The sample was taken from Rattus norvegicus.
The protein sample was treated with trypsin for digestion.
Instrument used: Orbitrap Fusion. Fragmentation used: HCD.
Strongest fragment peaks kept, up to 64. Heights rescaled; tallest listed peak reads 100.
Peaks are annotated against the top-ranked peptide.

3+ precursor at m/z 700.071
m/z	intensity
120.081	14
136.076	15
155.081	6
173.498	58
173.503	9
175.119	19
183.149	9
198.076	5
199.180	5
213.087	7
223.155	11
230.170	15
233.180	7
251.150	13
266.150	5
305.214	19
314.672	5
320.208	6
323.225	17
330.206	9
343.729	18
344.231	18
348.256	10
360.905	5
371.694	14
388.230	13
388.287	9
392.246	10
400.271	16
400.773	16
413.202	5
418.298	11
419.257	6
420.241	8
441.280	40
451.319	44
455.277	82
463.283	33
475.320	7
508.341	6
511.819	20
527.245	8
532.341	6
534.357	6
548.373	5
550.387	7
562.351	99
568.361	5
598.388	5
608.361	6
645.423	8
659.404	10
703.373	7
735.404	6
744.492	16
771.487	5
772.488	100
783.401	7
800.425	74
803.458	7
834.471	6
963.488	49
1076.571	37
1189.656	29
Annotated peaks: {"175.119": "y1 +R", "388.230": "y3 +NV", "703.373": "y6 +SVE", "800.425": "y7 +P", "963.488": "y8 +Y", "1076.571": "y9 +I", "1189.656": "y10 +L", "392.246": "b1 +(tmtpro)-S", "463.283": "b2 +A", "562.351": "b3 +V", "659.404": "b4 +P", "772.488": "b5 +L", "455.277": "b6++ +H", "511.819": "b7++ +L", "568.361": "b8++ +I", "783.401": "y7-NH3", "534.357": "a3", "744.492": "a5", "223.155": "LH-CO internal", "251.150": "LH internal", "413.202": "PSVE internal", "527.245": "PSVEN internal", "136.076": "imm. Y", "305.214": "cleaved tag"}
Best match: (tmtpro)-SAVPLHLIYPSVENVR
Confidence: near certain, 99%
Modified residues: a TMTpro tag on the N-terminus | Molecular formula: C90[13C]7H157N23[15N]2O26 | Monoisotopic mass: 2097.1907 Da | Protein: Tyrosyl-DNA phosphodiesterase 1 (Tdp1, Q4G056) | Residues: 434-449 | Taxon: Rattus norvegicus | Residues whose order the peaks leave open: S11-E13, N14-V15